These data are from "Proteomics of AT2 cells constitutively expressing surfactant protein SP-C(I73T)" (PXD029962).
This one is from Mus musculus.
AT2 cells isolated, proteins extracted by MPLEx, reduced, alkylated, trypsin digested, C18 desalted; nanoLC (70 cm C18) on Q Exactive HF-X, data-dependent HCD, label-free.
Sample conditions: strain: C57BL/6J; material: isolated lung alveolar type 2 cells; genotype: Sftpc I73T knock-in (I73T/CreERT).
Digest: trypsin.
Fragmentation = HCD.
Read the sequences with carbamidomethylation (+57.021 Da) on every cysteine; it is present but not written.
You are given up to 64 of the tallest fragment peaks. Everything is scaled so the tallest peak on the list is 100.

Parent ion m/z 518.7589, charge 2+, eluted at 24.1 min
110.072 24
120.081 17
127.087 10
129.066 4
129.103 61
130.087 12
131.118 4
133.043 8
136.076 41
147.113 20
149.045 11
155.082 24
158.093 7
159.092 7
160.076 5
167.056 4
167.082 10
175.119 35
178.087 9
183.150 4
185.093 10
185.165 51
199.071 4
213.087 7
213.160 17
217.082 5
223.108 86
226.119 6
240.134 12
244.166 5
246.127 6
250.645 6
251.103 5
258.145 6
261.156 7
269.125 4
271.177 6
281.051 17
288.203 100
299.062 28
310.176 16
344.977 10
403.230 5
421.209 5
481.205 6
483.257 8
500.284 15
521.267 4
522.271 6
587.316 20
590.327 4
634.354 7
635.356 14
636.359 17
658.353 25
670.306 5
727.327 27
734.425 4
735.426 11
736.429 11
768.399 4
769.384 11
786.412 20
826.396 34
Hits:
- SYQASPDLR, probability 0.99
Mods: none
Calculated monoisotopic mass: 1035.4985 Da
Error: +4.6 ppm
Matched intensity: 40%
Bonds covered: 7 of 8
Source protein: Dedicator of cytokinesis protein 8 (Dock8, Q8C147)
Measured neutral mass: 1035.503 Da
Peak annotations:
  136.08 immonium Y
  158.09 y1-NH3
  175.12 y1
  223.11 a2
  250.65 y4++
  251.10 b2
  271.18 y2-NH3
  288.20 y2
  403.23 y3
  483.26 y4-NH3
  500.28 y4
  587.32 y5
  658.35 y6
  768.40 y7-H2O
  769.38 y7-NH3
  786.41 y7